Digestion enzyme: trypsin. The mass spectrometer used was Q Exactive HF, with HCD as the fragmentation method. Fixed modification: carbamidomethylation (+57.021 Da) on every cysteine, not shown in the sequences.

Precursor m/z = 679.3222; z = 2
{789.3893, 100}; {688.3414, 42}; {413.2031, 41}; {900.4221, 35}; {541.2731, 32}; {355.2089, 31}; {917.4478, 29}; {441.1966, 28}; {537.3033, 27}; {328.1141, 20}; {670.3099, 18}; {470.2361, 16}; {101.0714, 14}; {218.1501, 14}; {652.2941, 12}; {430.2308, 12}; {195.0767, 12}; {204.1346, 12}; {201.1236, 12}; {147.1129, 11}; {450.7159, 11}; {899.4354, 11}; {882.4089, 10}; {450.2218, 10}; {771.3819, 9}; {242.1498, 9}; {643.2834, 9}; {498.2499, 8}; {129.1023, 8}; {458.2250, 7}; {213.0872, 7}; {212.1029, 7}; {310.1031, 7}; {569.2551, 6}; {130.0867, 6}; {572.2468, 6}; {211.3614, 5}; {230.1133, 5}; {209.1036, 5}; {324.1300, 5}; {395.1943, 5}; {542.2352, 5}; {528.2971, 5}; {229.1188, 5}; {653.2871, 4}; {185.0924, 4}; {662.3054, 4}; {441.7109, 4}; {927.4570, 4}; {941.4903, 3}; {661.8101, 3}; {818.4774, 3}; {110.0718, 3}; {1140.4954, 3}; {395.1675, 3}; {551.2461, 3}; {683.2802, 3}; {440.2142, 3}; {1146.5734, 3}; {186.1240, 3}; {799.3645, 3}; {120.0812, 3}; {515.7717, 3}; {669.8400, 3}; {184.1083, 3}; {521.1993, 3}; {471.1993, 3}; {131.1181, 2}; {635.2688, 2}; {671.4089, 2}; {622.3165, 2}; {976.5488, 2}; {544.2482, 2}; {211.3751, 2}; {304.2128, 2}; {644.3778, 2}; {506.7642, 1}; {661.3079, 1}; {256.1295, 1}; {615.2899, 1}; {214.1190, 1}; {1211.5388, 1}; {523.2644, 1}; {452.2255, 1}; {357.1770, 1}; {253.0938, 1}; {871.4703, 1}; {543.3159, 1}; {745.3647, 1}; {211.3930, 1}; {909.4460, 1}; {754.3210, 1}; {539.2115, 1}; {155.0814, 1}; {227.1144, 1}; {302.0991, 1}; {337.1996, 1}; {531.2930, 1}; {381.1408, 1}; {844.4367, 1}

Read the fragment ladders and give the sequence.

For precursor m/z 679.3222 and charge 2+: neutral mass 1356.630 Da.

y series | from C-terminus | start H2O + H+ (19.018):
y1 147.1129: +128.0951 = K
y2 218.1501: +71.0372 = A
y3 355.2089: +137.0588 = H
y4 470.2361: +115.0272 = D
y5 541.2731: +71.0370 = A
y6 688.3414: +147.0683 = F
y7 789.3893: +101.0479 = T
y8 917.4478: +128.0585 = Q
MH+ - last y ion: 440.19 = a gap (residues unknown)

The b ions, taken from the N-terminus, build up from a proton (1.007):
b2 213.0872: +212.0799 = possibly D + P (order not shown)
b3 328.1141: +115.0269 = D
b4 441.1966: +113.0825 = L/I
b5 569.2551: +128.0585 = Q
b6 670.3099: +101.0548 = T
b? 1140.4954: +470.1855 = a gap (residues unknown)
b? 1211.5388: +71.0434 = A
Taking water and the last b ion from MH+ leaves 128.09 = K

Together the steps give <gap 212.0799>DLQTFADHAK, with each open stretch written as its mass. L = Leu or Ile.

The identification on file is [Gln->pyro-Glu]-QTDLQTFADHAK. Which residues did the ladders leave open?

The gap of 212.0799 is [Gln->pyro-Glu]-QT, calculated 212.080.
Calculated mass 1356.631 Da; observed 1356.630 Da.

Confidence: 0.99
Peak assignments: 789.3893 = y7, 688.3414 = y6, 413.2031 = a4, 900.4221 = y8-NH3, 541.2731 = y5, 355.2089 = y3, 917.4478 = y8, 441.1966 = b4, 328.1141 = b3, 670.3099 = b6, 470.2361 = y4, 101.0714 = immonium Q, 218.1501 = y2, 652.2941 = b6-H2O, 195.0767 = b2-H2O, 201.1236 = y2-NH3, 147.1129 = y1, 450.7159 = y8-NH3(2+), 899.4354 = y8-H2O, 450.2218 = y8-H2O(2+), 771.3819 = y7-H2O, 242.1498 = internal LQ, 129.1023 = y1-H2O, 458.2250 = internal TDLQ, 213.0872 = b2, 212.1029 = internal QT-H2O, 310.1031 = b3-H2O, 569.2551 = b5, 130.0867 = y1-NH3, 230.1133 = internal QT, 209.1036 = internal HA, 324.1300 = internal ADH, 395.1943 = y7(2+), 229.1188 = internal DL, 185.0924 = a2, 110.0718 = immonium H, 1140.4954 = b10, 395.1675 = internal ADHA, 551.2461 = b5-H2O, 799.3645 = b7-H2O, 120.0812 = immonium F, 515.7717 = y9(2+), 471.1993 = internal FADH, 506.7642 = y9-H2O(2+), 615.2899 = y11-NH3(2+), 1211.5388 = b11, 523.2644 = y5-H2O, 452.2255 = y4-H2O, 357.1770 = internal DLQ, 253.0938 = internal DH, 337.1996 = y3-H2O